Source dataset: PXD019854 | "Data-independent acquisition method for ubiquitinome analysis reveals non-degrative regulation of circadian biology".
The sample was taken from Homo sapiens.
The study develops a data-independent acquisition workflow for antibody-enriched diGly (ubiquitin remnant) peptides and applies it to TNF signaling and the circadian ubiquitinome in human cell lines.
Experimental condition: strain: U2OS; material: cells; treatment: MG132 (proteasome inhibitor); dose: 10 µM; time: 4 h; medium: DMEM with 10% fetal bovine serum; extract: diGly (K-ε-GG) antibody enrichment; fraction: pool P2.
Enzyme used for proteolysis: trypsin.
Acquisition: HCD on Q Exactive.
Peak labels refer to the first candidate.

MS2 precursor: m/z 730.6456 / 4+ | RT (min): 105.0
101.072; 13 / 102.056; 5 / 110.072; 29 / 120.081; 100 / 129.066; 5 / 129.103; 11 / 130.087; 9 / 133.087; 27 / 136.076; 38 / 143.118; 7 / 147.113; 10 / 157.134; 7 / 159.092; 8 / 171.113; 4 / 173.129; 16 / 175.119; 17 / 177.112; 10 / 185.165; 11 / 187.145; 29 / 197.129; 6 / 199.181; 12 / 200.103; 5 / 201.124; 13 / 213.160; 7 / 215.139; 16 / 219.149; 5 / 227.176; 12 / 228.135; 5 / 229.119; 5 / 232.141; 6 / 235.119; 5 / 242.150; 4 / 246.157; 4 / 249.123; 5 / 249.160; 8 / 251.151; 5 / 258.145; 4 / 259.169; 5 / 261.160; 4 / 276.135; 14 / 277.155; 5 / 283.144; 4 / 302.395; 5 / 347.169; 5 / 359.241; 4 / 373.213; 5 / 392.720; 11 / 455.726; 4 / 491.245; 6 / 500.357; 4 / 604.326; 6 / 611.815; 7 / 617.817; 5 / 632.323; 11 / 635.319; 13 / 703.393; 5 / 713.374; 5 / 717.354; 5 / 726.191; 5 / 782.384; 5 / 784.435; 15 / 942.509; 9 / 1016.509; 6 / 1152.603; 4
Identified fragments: 101.072: immonium Q, 102.056: immonium E, 110.072: immonium H, 120.081: immonium F, 175.119: y1, 235.119: b2, 246.157: y2, 359.241: y3, 392.720: y7^2, 455.726: b8^2, 491.245: b9^2, 611.815: b11^2, 635.319: b6, 782.384: b7, 784.435: y7, 942.509: y9, 1152.603: y11-18
Interpretation: HPASLEFQAQITTLLVDLGTPQAEIAR
Reliability: probable, 90%
Modifications: none
Precursor mass error: +1.1 ppm
Intensity explained: 38%
Cleavages seen: 11 of 26
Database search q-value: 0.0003
Protein's organism: Homo sapiens
Precursor neutral mass: 2918.553 Da
Order not fixed by the main ion series: H1-P2, A3-E6, Q10-I11, T12-L18, G19-T20, P21-E24